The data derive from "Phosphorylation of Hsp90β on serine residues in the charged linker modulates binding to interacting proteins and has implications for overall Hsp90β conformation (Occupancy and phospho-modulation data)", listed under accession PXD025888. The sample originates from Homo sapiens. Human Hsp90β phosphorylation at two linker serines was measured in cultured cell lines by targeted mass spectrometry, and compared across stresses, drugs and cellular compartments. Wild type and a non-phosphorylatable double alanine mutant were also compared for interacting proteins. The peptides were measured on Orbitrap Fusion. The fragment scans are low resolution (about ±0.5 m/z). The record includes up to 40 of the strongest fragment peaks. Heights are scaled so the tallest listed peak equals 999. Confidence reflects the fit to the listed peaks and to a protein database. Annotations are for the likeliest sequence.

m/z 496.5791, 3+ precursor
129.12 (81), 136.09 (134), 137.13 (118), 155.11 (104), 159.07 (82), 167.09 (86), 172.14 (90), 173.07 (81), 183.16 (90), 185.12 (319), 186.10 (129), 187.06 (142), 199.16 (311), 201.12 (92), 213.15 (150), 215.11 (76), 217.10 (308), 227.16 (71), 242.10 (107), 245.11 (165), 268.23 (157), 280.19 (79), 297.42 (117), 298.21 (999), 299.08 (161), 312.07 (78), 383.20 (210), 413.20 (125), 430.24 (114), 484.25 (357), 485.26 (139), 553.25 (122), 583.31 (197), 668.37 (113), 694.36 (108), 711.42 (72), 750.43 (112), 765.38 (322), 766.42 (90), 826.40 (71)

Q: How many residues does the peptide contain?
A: 13 residues.

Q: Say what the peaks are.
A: 185.12 y1 +R(+10), 298.21 y2 +L, 413.20 y3 +D, 484.25 y4 +A, 583.31 y5 +V, 711.42 y6 +Q, 826.40 y7 +D, 245.11 b2 +ML, 430.24 b4 +GQ, 167.09 y1-H2O, 280.19 y2-H2O, 694.36 y6-NH3, 227.16 b2-H2O, 217.10 a2, 485.26 y4 13C

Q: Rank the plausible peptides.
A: MLGQMTDQVADLR(+10)
Certainty: firm, 99%
Other possibilities: n/a